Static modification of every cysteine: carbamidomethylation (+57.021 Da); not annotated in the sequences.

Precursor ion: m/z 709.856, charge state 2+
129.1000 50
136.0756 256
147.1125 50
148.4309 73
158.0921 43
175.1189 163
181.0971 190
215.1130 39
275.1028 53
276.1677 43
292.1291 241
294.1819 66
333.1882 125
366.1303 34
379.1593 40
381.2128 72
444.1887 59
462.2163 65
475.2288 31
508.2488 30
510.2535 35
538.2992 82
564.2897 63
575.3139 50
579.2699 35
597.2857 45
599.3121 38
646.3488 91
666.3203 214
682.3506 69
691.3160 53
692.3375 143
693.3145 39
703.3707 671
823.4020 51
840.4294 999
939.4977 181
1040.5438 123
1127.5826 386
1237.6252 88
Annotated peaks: y1 at 175.12, y3 at 333.19, y5 at 575.31, y6 at 646.35, y7 at 703.37, y8 at 840.43, y9 at 939.50, y10 at 1040.54, y11 at 1127.58, y11^2 at 564.29, b2 at 292.13, b3 at 379.16, b5 at 579.27, y1-NH3 at 158.09, y2-NH3 at 215.11, y8-NH3 at 823.40, y12-H2O at 1237.63, b2-NH3 at 275.10, imm. Y at 136.08
Top candidate: YQSTVHGAIETGR [99%]
Bond coverage: 9 of 12 | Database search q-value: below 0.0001 | Protein match: Amine oxidase domain-containing protein (g.29359, A0A1B6FJZ1) | Precursor neutral mass: 1417.697 Da | Residues whose order the peaks leave open: Y1-Q2, I9-E10, T11-G12

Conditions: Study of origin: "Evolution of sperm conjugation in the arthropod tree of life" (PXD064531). Recorded for this sample: organism: Cuerna striata; material: spermatostyles (pooled from several males); extract: SDS-PAGE gel slice, in-gel tryptic digest; fraction: gel slice 2. The sample was digested using trypsin. Mass spectrometer used: Orbitrap Fusion Lumos.